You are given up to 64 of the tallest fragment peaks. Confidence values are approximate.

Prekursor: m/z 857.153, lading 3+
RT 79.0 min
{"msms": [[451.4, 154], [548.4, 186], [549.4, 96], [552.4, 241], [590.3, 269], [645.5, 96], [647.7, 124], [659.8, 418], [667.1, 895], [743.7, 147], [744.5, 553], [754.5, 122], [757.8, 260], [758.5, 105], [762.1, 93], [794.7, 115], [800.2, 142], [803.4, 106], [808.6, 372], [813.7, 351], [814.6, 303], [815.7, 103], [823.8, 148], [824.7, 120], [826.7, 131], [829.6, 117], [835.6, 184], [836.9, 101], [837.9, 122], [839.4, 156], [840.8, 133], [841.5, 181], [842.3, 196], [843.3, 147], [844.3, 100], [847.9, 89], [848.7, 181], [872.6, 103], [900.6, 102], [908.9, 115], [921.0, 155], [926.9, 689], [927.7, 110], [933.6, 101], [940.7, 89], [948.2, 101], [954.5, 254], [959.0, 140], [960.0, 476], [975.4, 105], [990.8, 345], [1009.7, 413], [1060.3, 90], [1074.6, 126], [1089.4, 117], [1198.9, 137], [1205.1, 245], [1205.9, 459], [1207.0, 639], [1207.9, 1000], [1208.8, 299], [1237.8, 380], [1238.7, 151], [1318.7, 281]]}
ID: [TMTpro]-GLDYFK[TMTpro]PWLSSDTK[TMTpro]
Chance of being right: 99%
PTMs: a TMTpro tag on the N-terminus, a TMTpro tag on K6 and a TMTpro tag on K14 | Calculated monoisotopic mass: 2568.4410 Da | Intensity explained: 29% | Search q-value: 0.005 | Protein match: Cytoplasmic dynein 2 heavy chain 1 (DYNC2H1, Q8NCM8) | Position in protein: 2271-2284 | Taxon: Homo sapiens | Precursor neutral mass: 2568.437 Da
Peak annotations: b6^2 (667.1), b12^2 (1009.7), y8 (1237.8), b8^2 (808.6), y11^2 (990.8), b3 (590.3), y6 (954.5), y2 (552.4), y9^2 (835.6), y5 (841.5), y1 (451.4), y8 M+1 (1238.7), y4 (754.5), y10^2 or b10^2 (908.9), b13^2 (1060.3)

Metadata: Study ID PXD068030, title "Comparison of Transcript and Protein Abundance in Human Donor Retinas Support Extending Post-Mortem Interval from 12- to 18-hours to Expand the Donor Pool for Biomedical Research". Sample from Homo sapiens. Experimental condition: material: retina (macular punch inferior to fovea); mixed in multiplex: post-mortem interval 12 h and 18 h, 7 donors; fraction: high pH fraction 40% acetonitrile. The digestion used trypsin. The instrument was Orbitrap Eclipse, and the fragmentation method was CID. Low-resolution MS/MS; allow 0.5 m/z on fragment masses.